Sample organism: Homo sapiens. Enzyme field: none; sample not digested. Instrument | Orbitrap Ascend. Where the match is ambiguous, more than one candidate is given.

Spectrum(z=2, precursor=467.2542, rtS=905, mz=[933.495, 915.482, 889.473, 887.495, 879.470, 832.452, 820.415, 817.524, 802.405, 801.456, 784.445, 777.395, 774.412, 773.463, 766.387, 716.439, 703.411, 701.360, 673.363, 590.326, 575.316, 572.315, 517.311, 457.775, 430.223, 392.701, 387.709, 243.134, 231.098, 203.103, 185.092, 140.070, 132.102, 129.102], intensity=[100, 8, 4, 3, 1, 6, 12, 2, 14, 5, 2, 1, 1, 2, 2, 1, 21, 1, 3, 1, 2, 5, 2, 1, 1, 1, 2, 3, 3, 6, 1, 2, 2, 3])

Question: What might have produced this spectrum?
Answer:
1) TEKRSAEL 99%

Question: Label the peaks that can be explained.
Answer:
m/z 132.102: y_1+
m/z 575.316: y_5+
m/z 703.411: y_6+
m/z 832.452: y_7+
m/z 231.098: b_2+
m/z 673.363: b_6+
m/z 802.405: b_7+
m/z 243.134: y_2-H2O+
m/z 392.701: b_7-H2O++
m/z 203.103: a_2+
m/z 774.412: a_7+
m/z 933.495: prec+

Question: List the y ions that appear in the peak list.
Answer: y1, y5, y6 and y7.

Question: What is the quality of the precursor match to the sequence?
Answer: The calculated value is m/z 467.2536, and the resulting error is +1.2 ppm.

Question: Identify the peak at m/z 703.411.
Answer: That's y_6+ at m/z 703.411, in other words the last 6 residues (KRSAEL), charge 1+.

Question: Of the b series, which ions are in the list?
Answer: b2, b6 and b7.